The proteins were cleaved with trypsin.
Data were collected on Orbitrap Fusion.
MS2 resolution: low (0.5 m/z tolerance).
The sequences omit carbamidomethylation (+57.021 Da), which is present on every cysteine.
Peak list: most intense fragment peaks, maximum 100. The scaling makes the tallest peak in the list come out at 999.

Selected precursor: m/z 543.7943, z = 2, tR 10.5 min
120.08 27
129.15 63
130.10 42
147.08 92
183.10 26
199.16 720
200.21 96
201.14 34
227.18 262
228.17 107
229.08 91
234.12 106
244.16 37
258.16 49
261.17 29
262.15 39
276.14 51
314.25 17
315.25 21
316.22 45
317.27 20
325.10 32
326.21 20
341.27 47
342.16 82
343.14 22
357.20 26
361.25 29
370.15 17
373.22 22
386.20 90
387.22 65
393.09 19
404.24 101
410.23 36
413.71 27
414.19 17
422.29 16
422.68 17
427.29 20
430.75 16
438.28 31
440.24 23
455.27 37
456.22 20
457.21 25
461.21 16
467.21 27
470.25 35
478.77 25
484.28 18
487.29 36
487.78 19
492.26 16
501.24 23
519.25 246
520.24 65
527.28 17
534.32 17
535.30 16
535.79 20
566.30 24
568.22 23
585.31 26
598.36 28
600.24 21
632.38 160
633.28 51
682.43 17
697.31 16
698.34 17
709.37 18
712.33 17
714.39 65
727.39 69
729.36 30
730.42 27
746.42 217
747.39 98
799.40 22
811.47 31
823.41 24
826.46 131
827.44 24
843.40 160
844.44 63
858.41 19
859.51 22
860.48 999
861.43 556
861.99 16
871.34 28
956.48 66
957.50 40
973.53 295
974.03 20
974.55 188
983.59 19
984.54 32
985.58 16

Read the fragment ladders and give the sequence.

For the precursor at m/z 543.7943 in charge state 2+, the neutral mass is 1085.574 Da.

y ions, from the C-terminus, starting at water plus a proton (19.018):
y1 147.08: +128.06 = K/Q
y2 276.14: +129.06 = E
y3 404.24: +128.10 = K/Q
y4 519.25: +115.01 = D
y5 632.38: +113.13 = L/I
y6 746.42: +114.04 = N
y7 860.48: +114.06 = N
y8 973.53: +113.05 = L/I
Remainder from the last y ion to MH+: 113.05 = L/I

b fragments, read from the N-terminus, starting with one proton (1.007):
b2 227.18: +226.17 = maybe E + P, or L/I + L/I; order not shown
b3 341.27: +114.09 = N
b4 455.27: +114.00 = N
b ion 811.47: +356.20 = unidentified residues
From the final b ion to the full peptide (MH+, water subtracted): 257.10 = maybe A + W, or C(+57.02) + P, or E + K/Q, or R + T; order not shown

The assignment is ILNNIDQEK, and calculation gives its mass as 1085.572 Da. The mass differences alone cannot distinguish L from I or K from Q.

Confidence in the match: 0.99
Peak labels: y1-H2O+ = 129.15 | y1+ = 147.08 | a2+ = 199.16 | b2+ = 227.18 | y2-H2O+ = 258.16 | y2+ = 276.14 | b3+ = 341.27 | y3-H2O+ = 386.20 | y3+ = 404.24 | b4-NH3+ = 438.28 | b4+ = 455.27 | y8++ = 487.29 | y4-H2O+ = 501.24 | y4+ = 519.25 | y4+ isotope = 520.24 | y5+ = 632.38 | y5+ isotope = 633.28 | y6-NH3+ = 729.36 | y6+ = 746.42 | y6+ isotope = 747.39 | b7+ = 811.47 | y7-NH3+ = 843.40 | y7-NH3+ isotope = 844.44 | y7+ = 860.48 | y7+ isotope = 861.43 | y8-NH3+ = 956.48 | y8-NH3+ isotope = 957.50 | y8+ = 973.53